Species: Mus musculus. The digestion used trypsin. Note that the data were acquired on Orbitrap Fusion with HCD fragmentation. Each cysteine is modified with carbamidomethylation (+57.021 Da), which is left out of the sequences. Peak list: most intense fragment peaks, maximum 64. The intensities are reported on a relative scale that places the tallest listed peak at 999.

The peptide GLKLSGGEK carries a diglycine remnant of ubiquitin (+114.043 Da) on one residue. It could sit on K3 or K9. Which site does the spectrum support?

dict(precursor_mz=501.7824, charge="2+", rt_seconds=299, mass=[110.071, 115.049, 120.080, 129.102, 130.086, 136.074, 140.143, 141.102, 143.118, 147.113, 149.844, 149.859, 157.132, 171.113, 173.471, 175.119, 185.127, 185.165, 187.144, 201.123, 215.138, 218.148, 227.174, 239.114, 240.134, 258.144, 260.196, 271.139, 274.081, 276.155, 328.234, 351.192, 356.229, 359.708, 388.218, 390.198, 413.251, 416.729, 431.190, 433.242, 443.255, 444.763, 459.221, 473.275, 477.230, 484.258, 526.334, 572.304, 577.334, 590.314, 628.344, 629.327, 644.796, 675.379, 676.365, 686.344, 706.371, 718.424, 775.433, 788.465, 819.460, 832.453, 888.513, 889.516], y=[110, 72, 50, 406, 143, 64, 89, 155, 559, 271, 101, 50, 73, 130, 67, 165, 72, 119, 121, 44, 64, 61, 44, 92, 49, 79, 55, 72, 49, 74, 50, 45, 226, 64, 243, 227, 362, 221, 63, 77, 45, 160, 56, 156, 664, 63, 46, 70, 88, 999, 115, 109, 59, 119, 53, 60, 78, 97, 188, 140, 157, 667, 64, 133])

GLK[GG]LSGGEK, with K3 as the site. b(3) at 413.251, y(5) at 477.230 and y(6) at 590.314 can be explained by K3 but not by K9.

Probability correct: 0.99
Identified fragments: 115.049: internal GG, 129.102: y(1)-H2O, 130.086: y(1)-NH3, 143.118: a(2), 147.113: y(1), 171.113: b(2), 201.123: internal LS, 258.144: y(2)-H2O, 276.155: y(2), 328.234: internal LK[GG]-CO, 356.229: internal LK[GG], 390.198: y(4), 413.251: b(3), 416.729: y(7)++, 459.221: y(5)-H2O, 473.275: y(8)++, 477.230: y(5), 526.334: b(4), 572.304: y(6)-H2O, 590.314: y(6), 832.453: y(7)